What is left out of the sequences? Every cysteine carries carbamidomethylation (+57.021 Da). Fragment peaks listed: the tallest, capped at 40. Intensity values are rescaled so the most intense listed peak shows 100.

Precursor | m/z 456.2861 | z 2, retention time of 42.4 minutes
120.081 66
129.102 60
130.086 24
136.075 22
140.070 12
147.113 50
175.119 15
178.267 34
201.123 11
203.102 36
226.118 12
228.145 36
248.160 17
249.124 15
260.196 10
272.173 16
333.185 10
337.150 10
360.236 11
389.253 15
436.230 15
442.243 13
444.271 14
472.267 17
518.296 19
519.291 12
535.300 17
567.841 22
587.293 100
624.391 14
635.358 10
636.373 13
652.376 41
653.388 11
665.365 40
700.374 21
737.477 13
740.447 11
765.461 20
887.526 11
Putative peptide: [Carbamyl]-RLEPIIK [0.75]
Measured neutral mass: 910.558 Da
Ion assignments: 129.102 y1-H2O+ | 130.086 y1-NH3+ | 147.113 y1+ | 260.196 y2+ | 442.243 b3+ | 635.358 b5-NH3+ | 652.376 b5+ | 765.461 b6+

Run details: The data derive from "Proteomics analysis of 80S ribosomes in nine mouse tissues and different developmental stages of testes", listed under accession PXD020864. The sample comes from Mus musculus. Sample conditions: material: liver; time: adult; extract: 80S ribosome (monosome) proteins. The peptides result from digestion with trypsin. Note that the data were acquired on Orbitrap Fusion Lumos with HCD fragmentation.